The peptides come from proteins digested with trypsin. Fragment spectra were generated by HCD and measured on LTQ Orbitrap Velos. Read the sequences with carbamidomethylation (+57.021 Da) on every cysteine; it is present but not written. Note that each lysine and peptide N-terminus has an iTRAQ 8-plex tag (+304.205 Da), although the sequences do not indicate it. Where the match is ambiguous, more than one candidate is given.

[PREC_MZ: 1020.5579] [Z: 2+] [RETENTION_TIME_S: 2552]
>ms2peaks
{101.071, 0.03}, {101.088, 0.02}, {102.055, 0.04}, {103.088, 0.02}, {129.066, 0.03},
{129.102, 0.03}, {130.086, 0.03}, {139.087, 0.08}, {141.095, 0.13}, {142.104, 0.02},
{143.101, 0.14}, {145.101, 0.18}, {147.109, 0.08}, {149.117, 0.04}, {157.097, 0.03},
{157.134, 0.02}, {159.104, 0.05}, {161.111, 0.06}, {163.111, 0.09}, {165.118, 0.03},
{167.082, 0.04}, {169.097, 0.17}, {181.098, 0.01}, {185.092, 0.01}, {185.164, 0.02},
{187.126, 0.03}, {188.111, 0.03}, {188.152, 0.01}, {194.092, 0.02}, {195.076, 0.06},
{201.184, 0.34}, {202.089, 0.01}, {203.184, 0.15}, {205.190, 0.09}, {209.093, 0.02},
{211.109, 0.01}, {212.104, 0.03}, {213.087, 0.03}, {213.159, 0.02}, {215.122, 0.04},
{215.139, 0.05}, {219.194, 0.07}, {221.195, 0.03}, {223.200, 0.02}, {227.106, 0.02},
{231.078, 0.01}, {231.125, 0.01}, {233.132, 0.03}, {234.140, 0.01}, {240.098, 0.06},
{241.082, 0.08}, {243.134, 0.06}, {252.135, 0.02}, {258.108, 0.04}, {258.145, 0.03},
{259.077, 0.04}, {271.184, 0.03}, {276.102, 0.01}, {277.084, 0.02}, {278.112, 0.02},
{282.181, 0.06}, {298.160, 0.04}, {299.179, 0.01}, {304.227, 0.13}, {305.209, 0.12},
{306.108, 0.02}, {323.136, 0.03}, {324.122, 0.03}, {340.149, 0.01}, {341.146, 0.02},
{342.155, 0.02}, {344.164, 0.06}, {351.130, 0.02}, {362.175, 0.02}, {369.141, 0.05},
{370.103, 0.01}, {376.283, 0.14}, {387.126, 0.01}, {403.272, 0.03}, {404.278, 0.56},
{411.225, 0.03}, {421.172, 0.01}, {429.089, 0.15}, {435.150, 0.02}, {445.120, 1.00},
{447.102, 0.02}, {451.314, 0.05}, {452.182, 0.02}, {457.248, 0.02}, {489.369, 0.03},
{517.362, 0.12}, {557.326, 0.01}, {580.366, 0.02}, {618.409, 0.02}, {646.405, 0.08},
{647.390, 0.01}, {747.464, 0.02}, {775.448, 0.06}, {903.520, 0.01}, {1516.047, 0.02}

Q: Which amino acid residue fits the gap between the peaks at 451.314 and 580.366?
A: Subtraction gives 129.052, which matches the residue mass of glutamate (E) (129.043).

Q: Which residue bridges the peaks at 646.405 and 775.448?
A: They sit 129.043 apart, and that matches glutamate (E) (residue mass 129.043).

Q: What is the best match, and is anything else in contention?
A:
- VIEEQM[+15.9949]EPALEK (0.99)

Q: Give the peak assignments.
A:
- y1, 451.314
- y2, 580.366
- b1, 404.278
- b2, 517.362
- b3, 646.405
- b4, 775.448
- b5, 903.520
- y4-NH3, 747.464
- a1, 376.283
- a2, 489.369
- a3, 618.409
- Q immonium, 101.071
- E immonium, 102.055
- tag ion, 305.209

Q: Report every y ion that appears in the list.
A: y1 and y2.

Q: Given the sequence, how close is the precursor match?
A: The calculated m/z is 1020.5608, so the error is -2.8 ppm.

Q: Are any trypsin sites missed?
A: Zero missed sites.

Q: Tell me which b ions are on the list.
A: b1, b2, b3, b4 and b5.